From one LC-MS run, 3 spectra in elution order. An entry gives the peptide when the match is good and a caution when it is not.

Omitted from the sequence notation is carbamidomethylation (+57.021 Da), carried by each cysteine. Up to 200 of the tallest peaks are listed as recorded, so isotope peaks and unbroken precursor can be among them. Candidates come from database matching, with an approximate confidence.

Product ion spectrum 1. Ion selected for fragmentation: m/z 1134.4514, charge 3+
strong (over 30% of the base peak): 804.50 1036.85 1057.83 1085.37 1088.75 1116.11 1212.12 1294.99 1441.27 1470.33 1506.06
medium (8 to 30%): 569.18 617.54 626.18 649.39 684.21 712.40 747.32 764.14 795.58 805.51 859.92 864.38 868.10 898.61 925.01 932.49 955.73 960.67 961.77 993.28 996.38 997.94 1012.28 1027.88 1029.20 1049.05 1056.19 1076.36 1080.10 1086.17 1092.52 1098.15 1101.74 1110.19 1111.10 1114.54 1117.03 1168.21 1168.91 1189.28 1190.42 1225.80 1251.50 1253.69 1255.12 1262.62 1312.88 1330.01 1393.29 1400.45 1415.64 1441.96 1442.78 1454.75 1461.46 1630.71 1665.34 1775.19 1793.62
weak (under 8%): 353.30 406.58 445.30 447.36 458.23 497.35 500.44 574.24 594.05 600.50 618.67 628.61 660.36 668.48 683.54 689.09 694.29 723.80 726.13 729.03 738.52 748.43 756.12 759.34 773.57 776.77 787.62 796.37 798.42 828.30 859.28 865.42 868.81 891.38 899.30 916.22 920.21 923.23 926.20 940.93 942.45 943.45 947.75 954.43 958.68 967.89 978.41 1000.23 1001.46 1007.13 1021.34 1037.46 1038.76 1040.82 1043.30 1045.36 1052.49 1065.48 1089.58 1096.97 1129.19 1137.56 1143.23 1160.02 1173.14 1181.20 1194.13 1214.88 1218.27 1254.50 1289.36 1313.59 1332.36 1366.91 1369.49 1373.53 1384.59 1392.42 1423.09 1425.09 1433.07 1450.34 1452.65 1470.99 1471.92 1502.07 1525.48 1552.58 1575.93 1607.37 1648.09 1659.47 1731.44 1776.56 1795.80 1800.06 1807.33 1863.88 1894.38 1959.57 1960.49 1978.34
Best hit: ETCAGPCTTSCPSQQQPSGDNGSEGFCTHSR isolated at M+1
P(correct): 99%
Competing matches: none
Bond coverage: 19 of 30
Explained peaks: y(30)-18(3+) at 1085.37 | y(20)(2+) at 1088.75 | y(15)(2+) at 804.50 | y(22)(2+) at 1212.12 | y(27)(2+) at 1470.33 | y(26)(2+) at 1441.27 | y(28)(2+) at 1506.06 | y(29)(3+) at 1057.83 | y(13)(2+) at 712.40 | y(23)(2+) at 1262.62 | y(17)(2+) at 932.49 | y(25)(2+) at 1393.29 | y(7) at 864.38 | y(18)(2+) at 996.38 | y(23)-18(2+) at 1253.69 | y(8) at 993.28 | b(16) at 1793.62 | y(21)(2+) at 1168.91 | y(10)(2+) at 569.18 | y(11) at 1251.50 | y(11)(2+) at 626.18 | y(24)(2+) at 1312.88 | y(17) at 1863.88 | y(10) at 1137.56 | b(10) at 1065.48 | b(9) at 978.41 | y(5) at 660.36 | y(7) isotope at 865.42

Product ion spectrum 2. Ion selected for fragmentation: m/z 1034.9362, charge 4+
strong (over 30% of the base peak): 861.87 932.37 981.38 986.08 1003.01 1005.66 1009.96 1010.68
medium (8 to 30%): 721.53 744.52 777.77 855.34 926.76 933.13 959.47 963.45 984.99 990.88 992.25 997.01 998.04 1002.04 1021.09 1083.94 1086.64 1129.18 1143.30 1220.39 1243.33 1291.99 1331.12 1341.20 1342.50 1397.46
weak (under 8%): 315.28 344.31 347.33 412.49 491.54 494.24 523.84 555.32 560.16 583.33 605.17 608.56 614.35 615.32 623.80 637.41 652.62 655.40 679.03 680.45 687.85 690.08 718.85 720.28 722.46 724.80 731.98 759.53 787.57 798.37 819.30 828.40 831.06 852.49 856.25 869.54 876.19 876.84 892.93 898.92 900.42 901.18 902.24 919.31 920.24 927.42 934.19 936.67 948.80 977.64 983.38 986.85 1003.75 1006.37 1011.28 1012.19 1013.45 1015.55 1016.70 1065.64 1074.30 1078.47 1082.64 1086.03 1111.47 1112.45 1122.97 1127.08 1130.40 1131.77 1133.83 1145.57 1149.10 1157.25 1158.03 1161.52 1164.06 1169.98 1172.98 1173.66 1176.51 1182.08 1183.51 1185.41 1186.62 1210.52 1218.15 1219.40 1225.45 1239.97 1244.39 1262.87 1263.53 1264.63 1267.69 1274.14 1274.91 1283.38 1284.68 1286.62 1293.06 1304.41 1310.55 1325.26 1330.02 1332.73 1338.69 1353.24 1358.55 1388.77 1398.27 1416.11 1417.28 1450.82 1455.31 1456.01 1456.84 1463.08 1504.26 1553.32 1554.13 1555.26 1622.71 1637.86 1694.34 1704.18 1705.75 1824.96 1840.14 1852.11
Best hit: VEDKT[Phospho]PS[Phospho]PDPDPDPTVNSDGDHGDLAPCKVEENTAQK isolated at M+2
P(correct): 80%
Competing matches: VEDKT[Phospho]PS[Phospho]PDPDPDPTVN[Deamidated]SDGDHGDLAPCKVEENTAQK isolated at M+1 15%
The extra dalton could be deamidation or an isotope peak.
Explained peaks, taking the likeliest candidate: y(26)(3+) at 932.37 | y(24)(3+) at 861.87 | p-98(4+) at 1009.96 | y(28)(3+) at 1003.01 | y(23)(2+) at 1243.33 | y(18)(2+) at 984.99 | y(13)(2+) at 744.52 | y(24)(2+) at 1291.99 | y(21)(2+) at 1143.30 | y(26)(2+) at 1397.46 | b(13)(2+) at 777.77 | b(19)(2+) at 1083.94 | y(27)(2+) at 1455.31 | b(21)(2+) at 1169.98 | b(23)-98(2+) at 1218.15 | b(5)-98 at 555.32 | b(9)-18 at 1111.47 | b(18)-98(2+) at 977.64 | b(9)-18 isotope at 1112.45

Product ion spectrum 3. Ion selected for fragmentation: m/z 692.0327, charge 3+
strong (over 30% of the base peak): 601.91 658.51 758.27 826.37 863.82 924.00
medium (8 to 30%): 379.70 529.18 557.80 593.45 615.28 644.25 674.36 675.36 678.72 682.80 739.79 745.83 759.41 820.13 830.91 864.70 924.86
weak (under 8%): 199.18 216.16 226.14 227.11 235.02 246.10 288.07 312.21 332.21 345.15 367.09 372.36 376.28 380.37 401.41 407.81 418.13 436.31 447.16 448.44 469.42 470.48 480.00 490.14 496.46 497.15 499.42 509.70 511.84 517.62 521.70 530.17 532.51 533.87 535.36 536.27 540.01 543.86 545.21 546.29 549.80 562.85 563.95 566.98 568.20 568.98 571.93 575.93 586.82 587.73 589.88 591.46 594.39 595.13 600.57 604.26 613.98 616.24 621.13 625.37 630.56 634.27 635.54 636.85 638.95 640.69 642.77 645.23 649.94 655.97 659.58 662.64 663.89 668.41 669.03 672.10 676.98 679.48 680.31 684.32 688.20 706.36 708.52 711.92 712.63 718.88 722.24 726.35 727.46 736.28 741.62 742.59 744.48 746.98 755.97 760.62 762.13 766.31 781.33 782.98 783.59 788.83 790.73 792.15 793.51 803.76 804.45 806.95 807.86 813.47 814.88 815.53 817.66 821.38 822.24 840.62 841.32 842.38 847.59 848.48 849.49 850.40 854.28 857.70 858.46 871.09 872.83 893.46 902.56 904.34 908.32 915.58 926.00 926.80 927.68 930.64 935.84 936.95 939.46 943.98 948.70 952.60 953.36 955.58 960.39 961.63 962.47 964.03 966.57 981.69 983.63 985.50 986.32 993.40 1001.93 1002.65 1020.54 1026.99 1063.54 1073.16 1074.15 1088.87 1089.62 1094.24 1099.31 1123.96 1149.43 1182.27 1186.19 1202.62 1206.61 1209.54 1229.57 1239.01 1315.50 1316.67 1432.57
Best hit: ILFSEKEIQNLPENSPSK isolated at M+1
P(correct): 99%
Competing matches: none
Bond coverage: 5 of 17
Explained peaks: y(7) at 758.27 | b(11)(2+) at 658.51 | y(16)(2+) at 924.00 | b(10)(2+) at 601.91 | y(6)-17 at 644.25 | y(7) isotope at 759.41 | y(7)(2+) at 379.70 | y(12)(2+) at 678.72 | y(6)-17 isotope at 645.23 | y(9) at 985.50 | b(2) at 227.11 | a(2) at 199.18 | b(10) at 1202.62 | y(9) isotope at 986.32

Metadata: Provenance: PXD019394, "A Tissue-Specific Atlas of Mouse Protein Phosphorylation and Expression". Sample: Mus musculus. Conditions of this sample: run type: fraction series; material: testis; extract: phosphopeptides, SCX-IMAC enrichment; fraction: 11. The digesting enzyme was trypsin. The spectra come from LTQ Orbitrap, and fragmentation was by CID. Fragments were measured at unit resolution, so match them within 0.5 m/z.